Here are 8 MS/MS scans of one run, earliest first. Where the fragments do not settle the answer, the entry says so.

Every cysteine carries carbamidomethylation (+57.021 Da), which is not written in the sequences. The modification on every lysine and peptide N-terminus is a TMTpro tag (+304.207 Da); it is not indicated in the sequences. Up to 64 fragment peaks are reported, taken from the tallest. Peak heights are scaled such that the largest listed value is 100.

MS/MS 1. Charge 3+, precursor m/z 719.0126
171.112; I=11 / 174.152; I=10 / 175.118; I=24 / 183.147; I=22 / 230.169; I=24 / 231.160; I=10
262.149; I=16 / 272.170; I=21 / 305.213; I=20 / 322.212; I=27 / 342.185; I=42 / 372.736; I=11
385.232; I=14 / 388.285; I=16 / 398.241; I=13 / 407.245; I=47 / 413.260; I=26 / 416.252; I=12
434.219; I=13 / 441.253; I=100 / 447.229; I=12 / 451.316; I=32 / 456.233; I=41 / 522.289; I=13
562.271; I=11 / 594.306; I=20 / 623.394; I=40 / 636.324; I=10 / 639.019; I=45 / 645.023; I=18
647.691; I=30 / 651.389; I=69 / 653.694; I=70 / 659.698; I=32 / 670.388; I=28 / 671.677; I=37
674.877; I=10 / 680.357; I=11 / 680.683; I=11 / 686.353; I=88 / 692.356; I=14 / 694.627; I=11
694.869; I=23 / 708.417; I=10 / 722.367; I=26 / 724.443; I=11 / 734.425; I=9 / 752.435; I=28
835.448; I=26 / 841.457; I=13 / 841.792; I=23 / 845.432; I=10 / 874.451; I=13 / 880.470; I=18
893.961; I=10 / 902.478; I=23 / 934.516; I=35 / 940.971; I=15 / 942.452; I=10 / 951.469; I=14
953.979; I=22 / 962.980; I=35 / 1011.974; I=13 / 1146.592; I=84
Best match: RLS(+79.97)TS(+79.97)PDVIQGHQPR
Est. probability: 95%
Alternative assignments: RLST(+79.97)S(+79.97)PDVIQGHQPR [5%]
The fragments leave the site open.
Peak identities, taking the likeliest candidate:
y1 175.118
y2 272.170
y5 594.306
y6 722.367
y7 835.448
y8 934.516
y10 1146.592
b1^2+ 231.160
b3-H3PO4^2+ 322.212
b4-H3PO4^2+ 372.736
b5-H3PO4^2+ 456.233
b7-H3PO4^2+ 562.271
precursor-H3PO4^3+ 686.353
internal-VIQG 398.241
whole tag 305.213

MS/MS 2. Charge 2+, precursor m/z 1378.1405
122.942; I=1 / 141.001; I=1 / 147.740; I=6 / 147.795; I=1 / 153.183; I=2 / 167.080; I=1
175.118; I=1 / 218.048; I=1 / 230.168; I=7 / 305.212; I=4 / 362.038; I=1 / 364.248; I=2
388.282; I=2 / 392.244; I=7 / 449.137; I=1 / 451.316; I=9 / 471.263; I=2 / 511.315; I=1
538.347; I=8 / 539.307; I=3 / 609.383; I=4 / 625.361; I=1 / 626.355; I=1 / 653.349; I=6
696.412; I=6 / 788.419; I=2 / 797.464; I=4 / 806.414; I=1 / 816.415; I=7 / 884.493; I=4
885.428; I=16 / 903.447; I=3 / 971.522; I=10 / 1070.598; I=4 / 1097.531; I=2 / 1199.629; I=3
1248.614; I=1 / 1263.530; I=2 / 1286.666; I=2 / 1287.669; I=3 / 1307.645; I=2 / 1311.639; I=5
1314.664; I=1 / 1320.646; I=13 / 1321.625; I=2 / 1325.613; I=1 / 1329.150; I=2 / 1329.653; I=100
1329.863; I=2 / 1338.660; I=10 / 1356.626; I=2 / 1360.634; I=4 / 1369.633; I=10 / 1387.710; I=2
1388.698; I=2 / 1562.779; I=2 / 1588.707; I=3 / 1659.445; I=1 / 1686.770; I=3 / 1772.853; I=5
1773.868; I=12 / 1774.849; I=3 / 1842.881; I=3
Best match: SFNYS(+79.97)PNSSTSEVSSTSASK
Est. probability: 80%
Alternative assignments: SFNYSPNS(+79.97)STSEVSSTSASK [10%]; SFNYSPNSS(+79.97)TSEVSSTSASK [10%]
The fragments leave the site open.
Peak identities, taking the likeliest candidate:
y1 451.316
y2 538.347
y3 609.383
y4 696.412
y5 797.464
y6 884.493
y7 971.522
y8 1070.598
y9 1199.629
y10 1286.666
y11 1387.710
y15 1772.853
b1 392.244
b2 539.307
b3 653.349
b4 816.415
b5-H3PO4 885.428
b8-H2O 1263.530
b13-H3PO4 1686.770
a1 364.248
a2 511.315
a3 625.361
a4 788.419
precursor-H3PO4^2+ 1329.150
precursor-NH3^2+ 1369.633
whole tag 305.212
y10 iso1 1287.669

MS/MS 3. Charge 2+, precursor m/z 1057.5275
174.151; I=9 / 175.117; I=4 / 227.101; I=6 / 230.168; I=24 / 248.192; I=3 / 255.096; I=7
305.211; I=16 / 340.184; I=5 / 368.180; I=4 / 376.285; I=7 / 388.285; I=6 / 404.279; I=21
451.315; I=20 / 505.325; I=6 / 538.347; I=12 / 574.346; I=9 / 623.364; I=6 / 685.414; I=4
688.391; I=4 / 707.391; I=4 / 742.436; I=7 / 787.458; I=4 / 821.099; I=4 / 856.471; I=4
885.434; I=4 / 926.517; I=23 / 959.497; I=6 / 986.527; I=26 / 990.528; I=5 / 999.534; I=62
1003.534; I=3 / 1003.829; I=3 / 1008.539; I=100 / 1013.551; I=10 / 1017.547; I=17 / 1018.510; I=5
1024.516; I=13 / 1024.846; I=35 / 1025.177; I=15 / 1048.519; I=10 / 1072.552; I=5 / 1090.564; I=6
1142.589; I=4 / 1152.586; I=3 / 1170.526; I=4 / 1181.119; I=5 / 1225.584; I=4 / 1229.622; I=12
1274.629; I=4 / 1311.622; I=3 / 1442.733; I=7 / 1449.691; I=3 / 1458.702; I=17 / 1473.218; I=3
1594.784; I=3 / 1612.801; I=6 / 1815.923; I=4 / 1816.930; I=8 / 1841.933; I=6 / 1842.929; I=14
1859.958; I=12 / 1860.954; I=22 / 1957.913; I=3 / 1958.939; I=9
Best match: VTS(+79.97)GGVSESPSGFSK
Est. probability: 99%
Peak identities:
y1 451.315
y2 538.347
y3 685.414
y4 742.436
y6 926.517
y7 1013.551
y8 1142.589
y9 1229.622
y12 1442.733
b1 404.279
b2 505.325
b6 885.434
y14-H3PO4 1612.801
b3-H3PO4 574.346
b5-H3PO4 688.391
b6-H3PO4 787.458
b8-H3PO4 1003.534
b9-H3PO4 1090.564
b9-H2O 1170.526
a1 376.285
precursor-H3PO4^2+ 1008.539
precursor-H2O^2+ 1048.519
whole tag 305.211

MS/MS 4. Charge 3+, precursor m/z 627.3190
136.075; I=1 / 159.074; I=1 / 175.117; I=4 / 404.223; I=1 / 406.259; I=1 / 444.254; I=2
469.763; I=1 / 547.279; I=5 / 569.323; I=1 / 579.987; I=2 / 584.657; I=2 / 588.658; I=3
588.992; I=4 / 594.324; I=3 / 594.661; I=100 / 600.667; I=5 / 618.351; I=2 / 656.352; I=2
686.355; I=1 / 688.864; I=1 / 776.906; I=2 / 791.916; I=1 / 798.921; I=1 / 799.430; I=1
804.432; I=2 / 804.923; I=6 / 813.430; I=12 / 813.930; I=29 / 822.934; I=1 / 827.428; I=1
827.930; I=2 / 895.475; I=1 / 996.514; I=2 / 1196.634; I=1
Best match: TYSLGS(+79.97)ALRPSTSR
Est. probability: 85%
Alternative assignments: none of these [15%]
Peak identities:
y1 175.117
y5 547.279
y8^2+ 444.254
b1 406.259
b2 569.323
b3 656.352
y6-NH3 686.355
y7-NH3 799.430
y13-H3PO4^2+ 688.864
b6-H3PO4 895.475
b9-H3PO4^2+ 618.351
b13-H3PO4^2+ 804.432
precursor-H3PO4^3+ 594.661
Y immonium 136.075

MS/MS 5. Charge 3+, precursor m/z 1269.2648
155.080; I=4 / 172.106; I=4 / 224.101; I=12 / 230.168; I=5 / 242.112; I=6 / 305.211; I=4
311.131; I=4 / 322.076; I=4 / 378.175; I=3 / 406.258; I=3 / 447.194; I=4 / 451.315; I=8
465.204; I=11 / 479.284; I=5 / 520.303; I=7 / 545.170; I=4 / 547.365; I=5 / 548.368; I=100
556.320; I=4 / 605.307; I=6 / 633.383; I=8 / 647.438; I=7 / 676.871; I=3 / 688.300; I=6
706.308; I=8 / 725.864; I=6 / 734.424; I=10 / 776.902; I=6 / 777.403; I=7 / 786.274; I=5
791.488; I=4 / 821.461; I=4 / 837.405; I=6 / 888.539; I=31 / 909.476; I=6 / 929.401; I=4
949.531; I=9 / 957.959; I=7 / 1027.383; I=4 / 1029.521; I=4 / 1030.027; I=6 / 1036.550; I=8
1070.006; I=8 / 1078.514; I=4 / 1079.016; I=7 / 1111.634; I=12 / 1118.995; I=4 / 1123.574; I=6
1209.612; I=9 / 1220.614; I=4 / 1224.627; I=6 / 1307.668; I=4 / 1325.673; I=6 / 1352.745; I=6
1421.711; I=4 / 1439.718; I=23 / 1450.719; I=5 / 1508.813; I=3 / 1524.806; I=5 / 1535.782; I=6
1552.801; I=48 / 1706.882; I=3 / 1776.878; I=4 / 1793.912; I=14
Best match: TNLTSQSSTTNLPGSPGSPGS(+79.97)PGSPGS(+79.97)PGSVPK
Est. probability: 85%
Alternative assignments: TNLTSQSSTTNLPGSPGS(+79.97)PGSPGSPGS(+79.97)PGSVPK [10%]
The fragments leave the site open.
Peak identities, taking the likeliest candidate:
y1 451.315
y2 548.368
y3 647.438
y5 791.488
y6 888.539
y9 1209.612
y9^2+ 605.307
y12 1450.719
y12^2+ 725.864
b1 406.258
b2 520.303
b3 633.383
b4 734.424
b5 821.461
b6 949.531
b7 1036.550
b8 1123.574
b9 1224.627
b10 1325.673
b11 1439.718
b12 1552.801
b14 1706.882
b15 1793.912
y7-H3PO4^2+ 479.284
y9-H3PO4 1111.634
y9-H3PO4^2+ 556.320
y12-H3PO4 1352.745
y12-H3PO4^2+ 676.871
y15-H3PO4^2+ 837.405
y18-H3PO4^2+ 957.959
y21-H3PO4^2+ 1078.514
y21-NH3^2+ 1118.995
b10-H2O 1307.668
b11-H2O 1421.711
b12-NH3 1535.782
b15-NH3 1776.878
a12 1524.806
internal-PG 155.080
internal-PGS-H2O 224.101
internal-PGS 242.112
internal-PGS(+79.97) 322.076
whole tag 305.211
y21-H3PO4^2+ iso1 1079.016

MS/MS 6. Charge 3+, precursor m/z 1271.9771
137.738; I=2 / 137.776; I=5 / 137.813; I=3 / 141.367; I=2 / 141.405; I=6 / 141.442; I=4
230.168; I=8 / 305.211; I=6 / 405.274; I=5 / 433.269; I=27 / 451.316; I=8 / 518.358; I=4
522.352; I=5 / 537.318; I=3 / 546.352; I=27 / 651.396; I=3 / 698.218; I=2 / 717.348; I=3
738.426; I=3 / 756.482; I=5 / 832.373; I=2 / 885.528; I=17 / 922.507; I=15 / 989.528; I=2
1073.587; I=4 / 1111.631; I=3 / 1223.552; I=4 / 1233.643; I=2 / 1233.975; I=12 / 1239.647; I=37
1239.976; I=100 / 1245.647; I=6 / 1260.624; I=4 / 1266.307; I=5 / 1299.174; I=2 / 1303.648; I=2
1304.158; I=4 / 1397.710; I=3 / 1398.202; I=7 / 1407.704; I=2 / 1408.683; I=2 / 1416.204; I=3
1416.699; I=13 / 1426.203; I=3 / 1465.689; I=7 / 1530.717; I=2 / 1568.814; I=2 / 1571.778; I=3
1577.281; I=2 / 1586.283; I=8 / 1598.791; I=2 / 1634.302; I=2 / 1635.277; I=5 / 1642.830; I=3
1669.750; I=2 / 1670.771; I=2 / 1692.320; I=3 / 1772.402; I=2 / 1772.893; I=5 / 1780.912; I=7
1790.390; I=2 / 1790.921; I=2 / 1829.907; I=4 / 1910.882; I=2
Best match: QLPLEPESPSGQVGPRPAPPQEES(+79.97)PSSEAK
Est. probability: 85%
Alternative assignments: none of these [15%]
Peak identities:
y1 451.316
y2 522.352
y3 651.396
y4 738.426
y6 922.507
y12 1669.750
b1 433.269
b2 546.352
b4 756.482
b5 885.528
b7 1111.631
y12-H3PO4 1571.778
y25-H3PO4^2+ 1416.204
b24-H3PO4^2+ 1397.710
a1 405.274
a2 518.358
whole tag 305.211
b24-H3PO4^2+ iso1 1398.202

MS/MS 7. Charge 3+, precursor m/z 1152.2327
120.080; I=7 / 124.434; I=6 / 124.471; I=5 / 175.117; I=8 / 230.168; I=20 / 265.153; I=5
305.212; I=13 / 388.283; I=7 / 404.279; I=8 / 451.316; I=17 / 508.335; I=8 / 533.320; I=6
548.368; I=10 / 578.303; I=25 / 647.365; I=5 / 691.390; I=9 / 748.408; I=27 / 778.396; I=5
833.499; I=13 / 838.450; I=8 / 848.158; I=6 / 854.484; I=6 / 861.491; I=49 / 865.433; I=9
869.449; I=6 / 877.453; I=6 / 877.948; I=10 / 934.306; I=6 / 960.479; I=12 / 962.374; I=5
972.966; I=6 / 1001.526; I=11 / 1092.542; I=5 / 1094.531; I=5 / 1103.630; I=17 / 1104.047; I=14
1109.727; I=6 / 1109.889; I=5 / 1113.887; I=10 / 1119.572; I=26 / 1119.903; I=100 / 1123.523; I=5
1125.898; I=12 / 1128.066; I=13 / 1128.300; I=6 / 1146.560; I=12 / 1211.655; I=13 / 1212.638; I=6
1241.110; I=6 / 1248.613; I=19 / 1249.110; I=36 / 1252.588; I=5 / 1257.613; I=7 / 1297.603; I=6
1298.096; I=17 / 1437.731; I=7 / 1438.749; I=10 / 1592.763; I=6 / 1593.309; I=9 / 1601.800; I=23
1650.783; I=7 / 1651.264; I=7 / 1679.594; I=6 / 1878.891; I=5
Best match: TGDLGIPPNPEDRSPS(+79.97)PEPIYNSEGK
Est. probability: 85%
Alternative assignments: TGDLGIPPNPEDRS(+79.97)PSPEPIYNSEGK [10%]
The fragments leave the site open.
Peak identities, taking the likeliest candidate:
y1 451.316
y2 508.335
y5 838.450
y6 1001.526
y8 1211.655
y10 1437.731
y14^2+ 972.966
y20^2+ 1297.603
b3 578.303
b4 691.390
b5 748.408
b6 861.491
b14^2+ 877.453
y17-H3PO4^2+ 1094.531
y20-H3PO4^2+ 1248.613
b16-H3PO4^2+ 960.479
a6 833.499
precursor-H3PO4^3+ 1119.572
precursor-NH3^3+ 1146.560
whole tag 305.212
b14^2+ iso1 877.948
precursor-H3PO4^3+ iso1 1119.903
y20-H3PO4^2+ iso1 1249.110
y20^2+ iso1 1298.096

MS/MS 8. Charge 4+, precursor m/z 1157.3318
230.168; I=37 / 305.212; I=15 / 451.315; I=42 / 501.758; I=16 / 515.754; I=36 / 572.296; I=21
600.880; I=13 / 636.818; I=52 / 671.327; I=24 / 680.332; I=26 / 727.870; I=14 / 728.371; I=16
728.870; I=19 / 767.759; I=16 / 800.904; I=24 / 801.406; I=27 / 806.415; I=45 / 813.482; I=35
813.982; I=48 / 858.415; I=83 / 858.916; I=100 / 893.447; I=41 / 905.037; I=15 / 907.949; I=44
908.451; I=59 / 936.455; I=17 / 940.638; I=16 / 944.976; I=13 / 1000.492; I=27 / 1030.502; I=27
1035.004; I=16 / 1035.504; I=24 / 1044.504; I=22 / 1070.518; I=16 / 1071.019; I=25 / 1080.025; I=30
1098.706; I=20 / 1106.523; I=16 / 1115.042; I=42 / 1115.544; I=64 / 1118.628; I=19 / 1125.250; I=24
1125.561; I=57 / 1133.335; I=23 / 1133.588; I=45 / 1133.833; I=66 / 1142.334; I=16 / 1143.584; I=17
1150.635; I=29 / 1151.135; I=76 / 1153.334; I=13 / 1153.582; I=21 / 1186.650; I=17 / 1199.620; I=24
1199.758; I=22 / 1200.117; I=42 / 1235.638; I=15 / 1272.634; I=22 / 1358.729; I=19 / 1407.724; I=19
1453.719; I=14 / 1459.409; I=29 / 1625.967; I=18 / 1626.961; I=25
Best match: GISEDSHLESLQDVGQSAAPTFM(+15.99)IS(+79.97)PETVTGTGKK
Est. probability: 90%
Alternative assignments: GISEDSHLESLQDVGQSAAPT(+79.97)FM(+15.99)ISPETVTGTGKK [5%]
The fragments leave the site open.
Peak identities, taking the likeliest candidate:
y1 451.315
y3 940.638
y5 1098.706
y6 1199.758
y10 1625.967
y10^2+ 813.482
y16^2+ 1199.620
b5 806.415
b6 893.447
b7 1030.502
b7^2+ 515.754
b8 1143.584
b8^2+ 572.296
b9 1272.634
b9^2+ 636.818
b10^2+ 680.332
b12^2+ 800.904
b13^2+ 858.415
b14^2+ 907.949
b15^2+ 936.455
b16^2+ 1000.492
b19^2+ 1115.042
y16-H3PO4^2+ 1150.635
b10-H2O^2+ 671.327
b11-H2O^2+ 727.870
b17-H2O^2+ 1035.004
b18-H2O^2+ 1070.518
b18-NH3^2+ 1071.019
b19-NH3^2+ 1106.523
whole tag 305.212
b11-H2O^2+ iso1 728.371
b11-H2O^2+ iso2 728.870
b12^2+ iso1 801.406
y10^2+ iso1 813.982
b13^2+ iso1 858.916
b14^2+ iso1 908.451
b17-H2O^2+ iso1 1035.504
b19^2+ iso1 1115.544
y16-H3PO4^2+ iso1 1151.135
y16^2+ iso1 1200.117
y10 iso1 1626.961

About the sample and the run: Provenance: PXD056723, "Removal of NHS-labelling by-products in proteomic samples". Species in the dataset: Homo sapiens and Bos taurus. Conditions of this sample: strain: Expi293; material: cell line tryptic peptides; treatment: pooled quench conditions; extract: phosphopeptide enriched (Zr IMAC); pooled channels: Tris, hydroxylamine, methylamine quench. Peptides were produced with trypsin as the protease. Instrument: Orbitrap Ascend, HCD.